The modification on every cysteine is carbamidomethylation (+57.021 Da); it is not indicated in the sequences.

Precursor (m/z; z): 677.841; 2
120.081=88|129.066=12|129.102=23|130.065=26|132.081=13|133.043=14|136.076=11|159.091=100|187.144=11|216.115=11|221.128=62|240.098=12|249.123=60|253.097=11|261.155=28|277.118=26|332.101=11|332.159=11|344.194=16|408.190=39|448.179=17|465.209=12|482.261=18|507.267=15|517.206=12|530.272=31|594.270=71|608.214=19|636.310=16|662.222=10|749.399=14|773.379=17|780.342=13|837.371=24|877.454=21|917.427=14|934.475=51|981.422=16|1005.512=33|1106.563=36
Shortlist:
1. TFTAGGAIEFGQR 0.99
Modifications: none | Elemental formula: C60H91N17O19 | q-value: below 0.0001 | Taxon: Homo sapiens | Measured neutral mass: 1353.667 Da
Peak identities:
m/z 507.267: y4
m/z 636.310: y5
m/z 749.399: y6
m/z 877.454: y8
m/z 934.475: y9
m/z 1005.512: y10
m/z 1106.563: y11
m/z 249.123: b2
m/z 332.159: b3-H2O
m/z 221.128: a2
m/z 120.081: imm(F)

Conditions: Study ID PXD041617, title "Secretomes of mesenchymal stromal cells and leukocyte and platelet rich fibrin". Species: Homo sapiens. Protease used: trypsin. For these measurements the instrument was LTQ Orbitrap Elite and fragmentation was done by HCD.